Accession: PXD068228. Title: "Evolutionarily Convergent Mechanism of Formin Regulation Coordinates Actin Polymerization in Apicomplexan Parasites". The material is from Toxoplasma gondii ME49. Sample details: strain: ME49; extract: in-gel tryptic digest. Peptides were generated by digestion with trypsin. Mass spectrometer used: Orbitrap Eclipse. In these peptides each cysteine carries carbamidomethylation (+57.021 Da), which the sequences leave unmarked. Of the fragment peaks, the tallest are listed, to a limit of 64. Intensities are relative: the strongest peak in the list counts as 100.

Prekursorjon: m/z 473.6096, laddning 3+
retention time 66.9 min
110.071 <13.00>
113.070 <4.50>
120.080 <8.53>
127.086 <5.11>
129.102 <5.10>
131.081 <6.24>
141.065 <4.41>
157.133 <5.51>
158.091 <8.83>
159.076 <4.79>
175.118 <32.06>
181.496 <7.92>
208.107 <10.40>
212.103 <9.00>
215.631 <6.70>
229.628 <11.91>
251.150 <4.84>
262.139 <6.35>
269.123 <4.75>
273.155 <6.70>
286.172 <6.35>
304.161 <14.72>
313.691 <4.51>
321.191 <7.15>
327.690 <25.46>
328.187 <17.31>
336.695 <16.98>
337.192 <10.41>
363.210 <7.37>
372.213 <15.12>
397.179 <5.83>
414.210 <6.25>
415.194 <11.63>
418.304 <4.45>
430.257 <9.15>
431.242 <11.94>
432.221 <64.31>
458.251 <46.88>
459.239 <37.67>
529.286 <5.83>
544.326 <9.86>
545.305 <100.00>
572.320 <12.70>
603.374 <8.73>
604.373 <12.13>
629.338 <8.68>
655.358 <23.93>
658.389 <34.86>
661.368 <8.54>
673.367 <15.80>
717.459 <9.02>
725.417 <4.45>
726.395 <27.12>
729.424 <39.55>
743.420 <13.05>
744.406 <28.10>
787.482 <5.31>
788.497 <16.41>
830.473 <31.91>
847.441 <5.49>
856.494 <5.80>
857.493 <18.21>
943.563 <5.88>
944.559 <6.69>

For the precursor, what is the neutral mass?
1417.807 Da, i.e. (m/z − 1.00728) × 3.

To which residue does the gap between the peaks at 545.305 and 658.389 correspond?
The observed gap, 113.084, agrees with the residue mass of leucine or isoleucine (L/I), 113.084.

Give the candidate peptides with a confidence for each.
QPLHLTALLQER
Estimated probability: 0.99

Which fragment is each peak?
545.305 y4; 432.221 y3; 458.251 b4-H2O; 729.424 y6; 459.239 b4-NH3; 658.389 y5; 175.118 y1; 830.473 y7; 744.406 b7-NH3; 857.493 b8-NH3; 336.695 b6-H2O^2; 673.367 b6-NH3; 372.213 b7-H2O^2; 304.161 y2; 743.420 b7-H2O; 110.071 Imm-H; 572.320 b5-NH3; 229.628 b4-H2O^2; 415.194 y3-NH3; 208.107 b2-H2O; 158.091 y1-NH3; 321.191 b3-H2O; 273.155 y4^2; 944.559 y8 isotope; 286.172 b5-H2O^2; 414.210 y3-H2O; 943.563 y8; 251.150 int(LH)